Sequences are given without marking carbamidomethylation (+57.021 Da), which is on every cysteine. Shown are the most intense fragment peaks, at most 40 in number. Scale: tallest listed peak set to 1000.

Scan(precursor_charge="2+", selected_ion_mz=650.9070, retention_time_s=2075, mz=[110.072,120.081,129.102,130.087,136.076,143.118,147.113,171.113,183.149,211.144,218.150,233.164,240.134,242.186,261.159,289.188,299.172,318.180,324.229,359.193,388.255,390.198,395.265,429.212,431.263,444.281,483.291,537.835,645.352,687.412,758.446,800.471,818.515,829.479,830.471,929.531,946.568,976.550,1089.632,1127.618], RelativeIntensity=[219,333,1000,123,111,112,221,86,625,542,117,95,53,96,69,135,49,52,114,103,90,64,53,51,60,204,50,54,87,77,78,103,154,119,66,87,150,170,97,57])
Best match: [Acetyl]-ALKQGIFIVAAK
Confidence: 0.90
Other contenders: none found
Modifications: acetylation on the N-terminus
Molecular formula: C62H105N15O15
Calculated monoisotopic mass: 1299.7915 Da
Mass error: +6.1 ppm
Explained intensity: 44%
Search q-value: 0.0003
Source protein: Acetyl-CoA C-acetyltransferase (M513_10372, A0A085NEL3)
Location: 2-13
Species: Trichuris suis
Neutral mass: 1299.799 Da
Residues whose order the peaks leave open: A1-L2, G5-F7
Annotated peaks: y1-H2O at 129.102, imm F at 120.081, y1 at 147.113, y8 at 818.515, y9 at 946.568, y3 at 289.188, y1-NH3 at 130.087, y2 at 218.150, b7 at 800.471, y4 at 388.255, int. GIFI at 431.263, y10^2 at 537.835, int. GIF at 318.180, b4 at 483.291, int. QGI at 299.172

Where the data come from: This one is from Trichuris suis. Proteins were digested with trypsin. The experiment used Q Exactive as its mass spectrometer.